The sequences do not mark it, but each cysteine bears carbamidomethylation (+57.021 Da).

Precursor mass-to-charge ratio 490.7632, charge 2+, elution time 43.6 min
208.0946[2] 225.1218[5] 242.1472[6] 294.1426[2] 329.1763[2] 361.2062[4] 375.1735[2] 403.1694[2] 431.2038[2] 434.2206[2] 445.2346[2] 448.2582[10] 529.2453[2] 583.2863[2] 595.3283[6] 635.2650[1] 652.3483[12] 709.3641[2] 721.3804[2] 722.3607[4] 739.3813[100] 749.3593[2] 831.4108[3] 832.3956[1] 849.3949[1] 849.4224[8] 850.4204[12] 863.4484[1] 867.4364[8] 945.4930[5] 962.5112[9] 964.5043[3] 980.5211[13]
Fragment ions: y_4 = 448.2582; y_5 +F = 595.3283; y_6 +G = 652.3483; y_7 +S = 739.3813; y_8 +Q = 867.4364; y_8^2+ = 434.2206; b_2 +LQ = 242.1472; b_3 +S = 329.1763; y_7-18 = 721.3804; y_7-17 = 722.3607; y_8-18 = 849.4224; y_8-17 = 850.4204; b_2-17 = 225.1218; p = 980.5211
Putative peptide: LQSGFSSVR (prob. 99%)
Elemental formula: C42H69N13O14; Bonds covered: 5 of 8; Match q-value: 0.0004; Precursor neutral mass: 979.512 Da

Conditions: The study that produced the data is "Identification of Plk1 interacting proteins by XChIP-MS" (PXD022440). The biological source of the sample is Xenopus laevis. The proteins had been digested by trypsin. Instrument = TripleTOF 4600.